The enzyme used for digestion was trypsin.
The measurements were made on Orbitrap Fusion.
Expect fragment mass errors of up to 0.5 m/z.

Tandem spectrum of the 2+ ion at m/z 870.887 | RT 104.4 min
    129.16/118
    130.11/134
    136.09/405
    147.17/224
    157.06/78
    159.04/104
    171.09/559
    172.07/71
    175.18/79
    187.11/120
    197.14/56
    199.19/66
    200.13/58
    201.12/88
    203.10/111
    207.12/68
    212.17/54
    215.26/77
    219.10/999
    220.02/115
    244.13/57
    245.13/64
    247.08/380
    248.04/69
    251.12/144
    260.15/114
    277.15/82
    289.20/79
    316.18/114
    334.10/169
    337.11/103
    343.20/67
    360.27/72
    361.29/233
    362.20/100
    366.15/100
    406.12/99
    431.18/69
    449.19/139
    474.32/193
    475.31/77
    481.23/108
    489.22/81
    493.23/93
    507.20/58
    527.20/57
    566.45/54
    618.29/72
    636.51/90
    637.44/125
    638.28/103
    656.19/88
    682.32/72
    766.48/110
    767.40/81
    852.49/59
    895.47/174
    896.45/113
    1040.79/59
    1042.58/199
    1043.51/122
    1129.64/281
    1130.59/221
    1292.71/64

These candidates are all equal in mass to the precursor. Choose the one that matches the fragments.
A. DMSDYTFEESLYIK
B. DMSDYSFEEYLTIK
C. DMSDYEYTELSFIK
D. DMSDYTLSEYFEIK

B, peptide DMSDYSFEEYLTIK.

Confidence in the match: near certain
Labelled peaks: 147.17 y1, 260.15 y2, 361.29 y3, 474.32 y4, 637.44 y5, 766.48 y6, 895.47 y7, 1042.58 y8, 1129.64 y9, 1292.71 y10, 247.08 b2, 334.10 b3, 449.19 b4, 129.16 y1-H2O, 130.11 y1-NH3, 343.20 y3-H2O, 316.18 b3-H2O, 431.18 b4-H2O, 219.10 a2, 136.09 imm. Y, 475.31 y4 M+1, 896.45 y7 M+1, 1043.51 y8 M+1, 1130.59 y9 M+1